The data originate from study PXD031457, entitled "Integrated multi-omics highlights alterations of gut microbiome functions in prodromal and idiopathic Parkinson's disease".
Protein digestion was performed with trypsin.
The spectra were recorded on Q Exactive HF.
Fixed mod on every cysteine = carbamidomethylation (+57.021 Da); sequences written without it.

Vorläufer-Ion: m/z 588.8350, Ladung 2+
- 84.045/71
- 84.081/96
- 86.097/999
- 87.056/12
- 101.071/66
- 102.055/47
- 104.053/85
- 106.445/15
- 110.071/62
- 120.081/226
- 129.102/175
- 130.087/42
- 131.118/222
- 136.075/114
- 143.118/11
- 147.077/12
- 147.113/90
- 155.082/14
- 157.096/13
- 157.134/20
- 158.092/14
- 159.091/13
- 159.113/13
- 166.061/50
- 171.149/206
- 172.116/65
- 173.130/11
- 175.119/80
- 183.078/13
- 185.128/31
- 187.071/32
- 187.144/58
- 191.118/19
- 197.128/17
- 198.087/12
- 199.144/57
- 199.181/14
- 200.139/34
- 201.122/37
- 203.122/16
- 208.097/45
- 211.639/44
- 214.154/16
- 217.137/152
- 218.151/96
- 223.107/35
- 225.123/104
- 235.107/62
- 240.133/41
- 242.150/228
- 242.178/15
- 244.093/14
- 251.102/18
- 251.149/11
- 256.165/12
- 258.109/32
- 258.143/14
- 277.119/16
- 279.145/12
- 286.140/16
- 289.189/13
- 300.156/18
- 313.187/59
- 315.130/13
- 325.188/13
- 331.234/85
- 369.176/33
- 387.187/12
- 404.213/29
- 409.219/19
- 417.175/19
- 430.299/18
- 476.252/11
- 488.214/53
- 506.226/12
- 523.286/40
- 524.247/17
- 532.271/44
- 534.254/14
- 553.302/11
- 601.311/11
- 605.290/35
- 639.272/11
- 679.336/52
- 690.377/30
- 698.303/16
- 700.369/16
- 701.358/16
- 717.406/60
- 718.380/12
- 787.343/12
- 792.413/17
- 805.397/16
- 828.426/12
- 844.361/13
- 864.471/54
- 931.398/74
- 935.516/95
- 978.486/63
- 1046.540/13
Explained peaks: 84.05: imm(E-H2O) | 84.08: imm(K-NH3) | 86.10: imm(L/I) | 101.07: imm(Q) | 102.06: imm(E) | 120.08: imm(F) | 129.10: y1-H2O | 130.09: y1-NH3 | 147.11: y1 | 157.13: int IA-CO | 185.13: int IA | 187.07: int EG | 200.14: y2-H2O | 201.12: y2-NH3 | 214.15: a2 | 218.15: y2 | 225.12: b2-NH3 | 240.13: int GTV-H2O | 242.15: b2 | 258.14: int GTV | 277.12: int FE | 313.19: b3 | 331.23: y3 | 387.19: int EGTV | 430.30: y4 | 523.29: y10-H2O^2+ | 717.41: y7 | 828.43: b8-H2O | 864.47: y8 | 935.52: y9 | 1046.54: y10-NH3
Plausible peptides:
  IQAFEGTVIAK, probability 99%
Modified residues: none; Elemental formula: C54H89N13O16; Bond coverage: 7 of 10; Residues whose order the peaks leave open: I1-Q2, E5-T7